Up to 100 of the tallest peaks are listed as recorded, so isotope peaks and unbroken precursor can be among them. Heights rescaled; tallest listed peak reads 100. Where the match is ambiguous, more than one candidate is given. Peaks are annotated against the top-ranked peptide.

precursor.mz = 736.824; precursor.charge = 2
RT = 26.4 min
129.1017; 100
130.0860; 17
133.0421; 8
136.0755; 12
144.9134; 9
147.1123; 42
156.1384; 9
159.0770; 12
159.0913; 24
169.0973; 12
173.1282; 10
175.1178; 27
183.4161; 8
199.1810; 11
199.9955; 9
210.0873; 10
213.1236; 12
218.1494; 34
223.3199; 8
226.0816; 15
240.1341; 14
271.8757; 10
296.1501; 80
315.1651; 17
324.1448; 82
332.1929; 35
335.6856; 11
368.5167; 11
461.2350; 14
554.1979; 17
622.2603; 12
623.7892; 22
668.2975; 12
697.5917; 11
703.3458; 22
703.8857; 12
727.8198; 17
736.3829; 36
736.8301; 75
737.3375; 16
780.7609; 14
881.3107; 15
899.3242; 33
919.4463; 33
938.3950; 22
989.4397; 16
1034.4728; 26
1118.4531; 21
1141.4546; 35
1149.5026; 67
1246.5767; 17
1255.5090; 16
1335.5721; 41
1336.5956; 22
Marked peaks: {"129.1017": "y1-H2O", "130.0860": "y1-NH3", "147.1123": "y1", "159.0913": "Imm-W", "218.1494": "y2", "296.1501": "a2", "315.1651": "y3-NH3", "324.1448": "b2", "332.1929": "y3", "461.2350": "y4", "554.1979": "b4", "668.2975": "y12²⁺", "727.8198": "prec-H2O²⁺", "881.3107": "b8-H2O", "899.3242": "b8", "919.4463": "y9", "1034.4728": "y10", "1141.4546": "b10", "1149.5026": "y11", "1255.5090": "b11", "1335.5721": "y12"}
Assignment: HWDDGSNSLQ[+0.9840]NAK
Estimated confidence: 98%
Alternative assignments: n/a
Mods: deamidation on Q10
Calculated mass: 1471.6328 Da
Cleavages seen: 9 of 12
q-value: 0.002
Precursor neutral mass: 1471.633 Da
Residues the ladder does not order: G5-S8

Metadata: Enzymatic digestion was performed using trypsin. MS used: Orbitrap Fusion Lumos.